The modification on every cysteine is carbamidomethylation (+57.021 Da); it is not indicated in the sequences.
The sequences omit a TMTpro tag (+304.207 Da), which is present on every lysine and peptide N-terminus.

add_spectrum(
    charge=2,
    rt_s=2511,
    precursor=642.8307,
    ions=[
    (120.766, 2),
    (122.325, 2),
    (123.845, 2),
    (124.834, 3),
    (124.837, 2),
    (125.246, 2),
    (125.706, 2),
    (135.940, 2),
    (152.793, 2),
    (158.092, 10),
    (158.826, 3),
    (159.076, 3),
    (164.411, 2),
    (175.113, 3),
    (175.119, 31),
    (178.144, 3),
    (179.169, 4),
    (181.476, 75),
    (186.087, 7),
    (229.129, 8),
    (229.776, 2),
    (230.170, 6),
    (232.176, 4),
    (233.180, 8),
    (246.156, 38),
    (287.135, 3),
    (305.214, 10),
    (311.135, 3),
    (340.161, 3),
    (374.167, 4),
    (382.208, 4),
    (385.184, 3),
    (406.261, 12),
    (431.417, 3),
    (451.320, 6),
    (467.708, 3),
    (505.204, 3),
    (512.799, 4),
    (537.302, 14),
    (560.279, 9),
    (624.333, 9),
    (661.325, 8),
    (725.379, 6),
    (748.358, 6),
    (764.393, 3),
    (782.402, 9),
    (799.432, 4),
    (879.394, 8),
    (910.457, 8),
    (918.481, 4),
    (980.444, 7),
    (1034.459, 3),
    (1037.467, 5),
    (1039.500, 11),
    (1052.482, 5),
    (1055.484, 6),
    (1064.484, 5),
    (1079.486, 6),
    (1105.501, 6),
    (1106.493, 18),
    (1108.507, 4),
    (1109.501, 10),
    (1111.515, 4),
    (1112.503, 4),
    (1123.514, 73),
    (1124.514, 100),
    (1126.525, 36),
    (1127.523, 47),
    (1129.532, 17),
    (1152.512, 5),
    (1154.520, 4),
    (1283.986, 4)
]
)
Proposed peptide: TMSTGQEAR - near certain
Modifications: only the fixed ones
Monoisotopic mass: 1283.6464 Da
Precursor mass error: +0.3 ppm
Observed mass: 1283.647 Da
Interpreted peaks: {"y1": 175.119, "y2": 246.156, "y5": 560.279, "y6": 661.325, "y7": 748.358, "y8": 879.394, "b1": 406.261, "b2": 537.302, "b3": 624.333, "b4": 725.379, "b5": 782.402, "b6": 910.457, "b7": 1039.500, "y1-NH3": 158.092, "y2-NH3": 229.129, "b5-H2O": 764.393, "TGQ internal": 287.135, "STGQ internal": 374.167, "intact tag": 305.214}

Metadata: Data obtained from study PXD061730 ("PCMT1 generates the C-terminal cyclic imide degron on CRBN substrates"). The study's record names Homo sapiens and Mus musculus. Conditions of this sample: run type: fraction series; material: hippocampus; tmt channels: wild type and Crbn knockout mice (4 each); fraction: 14. The proteins underwent trypsin digestion. Spectra were acquired by HCD fragmentation; the instrument was Orbitrap Eclipse.